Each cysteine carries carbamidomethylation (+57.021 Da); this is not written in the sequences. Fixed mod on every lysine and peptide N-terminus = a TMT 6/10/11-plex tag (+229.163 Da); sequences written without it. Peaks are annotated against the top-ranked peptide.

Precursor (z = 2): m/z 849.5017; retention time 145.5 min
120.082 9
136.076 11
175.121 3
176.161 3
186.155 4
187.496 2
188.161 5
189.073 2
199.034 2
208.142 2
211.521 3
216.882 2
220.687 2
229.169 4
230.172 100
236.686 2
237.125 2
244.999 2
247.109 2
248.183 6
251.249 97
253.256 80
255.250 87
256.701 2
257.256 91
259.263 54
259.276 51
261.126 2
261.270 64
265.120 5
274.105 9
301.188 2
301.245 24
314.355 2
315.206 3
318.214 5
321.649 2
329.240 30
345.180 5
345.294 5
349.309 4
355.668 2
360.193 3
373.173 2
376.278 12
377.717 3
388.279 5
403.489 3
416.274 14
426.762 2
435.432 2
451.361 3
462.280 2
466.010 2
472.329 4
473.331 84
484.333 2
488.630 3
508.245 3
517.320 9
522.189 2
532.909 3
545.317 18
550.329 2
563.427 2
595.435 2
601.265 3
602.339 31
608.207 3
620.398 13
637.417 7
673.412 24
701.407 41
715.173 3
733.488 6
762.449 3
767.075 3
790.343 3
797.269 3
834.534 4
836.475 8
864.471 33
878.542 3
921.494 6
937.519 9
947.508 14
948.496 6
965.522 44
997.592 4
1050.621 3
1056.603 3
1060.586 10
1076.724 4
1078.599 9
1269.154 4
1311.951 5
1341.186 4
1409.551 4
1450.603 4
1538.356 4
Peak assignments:
230.172  whole tag
473.331  y_2
965.522  b_7
701.407  b_5
864.471  b_6
602.339  b_4
329.240  b_1
301.245  a_1
673.412  a_5
545.317  b_3
416.274  b_2
947.508  b_7-H2O
620.398  y_3
376.278  y_1
136.076  immonium Y
1060.586  b_8-H2O
937.519  a_7
120.082  immonium F
517.320  a_3
1078.599  b_8
274.105  int. SEG
836.475  a_6
733.488  y_4
388.279  a_2
834.534  y_5
997.592  y_6
373.173  int. SEGV
Suggested sequence: VSEGVYTLFPK - 0.99
Modified residues: only the fixed ones
Elemental formula: C75[13C]8H130N14[15N]2O21
Calculated monoisotopic mass: 1696.9806 Da
Bonds covered: 10 of 10
From protein: Uncharacterized protein (MGAL_10B015329, A0A8B6FEK6)
Precursor neutral mass: 1696.989 Da

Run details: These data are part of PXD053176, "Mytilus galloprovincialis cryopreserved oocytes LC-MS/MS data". The sample comes from Mytilus galloprovincialis. Proteins were proteolysed with trypsin. MS used: LTQ Orbitrap Elite.